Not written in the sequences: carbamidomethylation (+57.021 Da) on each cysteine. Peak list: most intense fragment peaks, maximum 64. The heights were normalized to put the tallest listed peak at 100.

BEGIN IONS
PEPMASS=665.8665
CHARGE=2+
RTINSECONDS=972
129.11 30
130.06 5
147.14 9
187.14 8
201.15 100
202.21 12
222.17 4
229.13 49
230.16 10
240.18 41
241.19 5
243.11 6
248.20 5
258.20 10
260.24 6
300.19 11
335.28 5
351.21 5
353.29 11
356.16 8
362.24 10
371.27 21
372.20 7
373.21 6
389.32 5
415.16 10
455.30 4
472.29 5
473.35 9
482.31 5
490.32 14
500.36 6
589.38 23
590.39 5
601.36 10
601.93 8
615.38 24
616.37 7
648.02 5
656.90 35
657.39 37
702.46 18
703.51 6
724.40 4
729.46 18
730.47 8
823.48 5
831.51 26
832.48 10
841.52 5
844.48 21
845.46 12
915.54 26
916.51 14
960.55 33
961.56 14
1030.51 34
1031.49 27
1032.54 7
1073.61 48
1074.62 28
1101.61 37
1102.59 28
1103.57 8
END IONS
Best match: EKLEELVQNTK
Estimated confidence: secure
Mass error: +3.3 ppm
Matched intensity: 43%
Protein match: Malate dehydrogenase (mdh, A9A450)
Observed mass: 1329.718 Da
Residues the ladder does not order: E1-K2
Ions assigned: y_9 (1073.61), b_2-H2O (240.18), parent-H2O++ (656.90), y_8 (960.55), y_1-H2O (129.11), y_9 M+1 (1074.62), y_7 (831.51), y_5 (589.38), b_3 (371.27), y_6 (702.46), y_4 (490.32), y_8 M+1 (961.56), b_3-H2O (353.29), y_3 (362.24), y_7 M+1 (832.48), b_2 (258.20), y_10++ or a_5 (601.36), y_4-NH3 (473.35), y_1 (147.14), b_3 M+1 (372.20), b_4 (500.36), y_6 M+1 (703.51), y_2 (248.20), b_4-H2O (482.31), y_5 M+1 (590.39), b_7 (841.52), b_7-H2O (823.48), b_6-H2O (724.40)

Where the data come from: The sample was sourced from Nitrosopumilus maritimus SCM1. The sample: strain: SCM1; material: whole cells; medium: trace metal clean medium with 1 mM ammonia. Protein cleavage by trypsin. MS used: Orbitrap Fusion. Expect fragment mass errors of up to 0.5 m/z.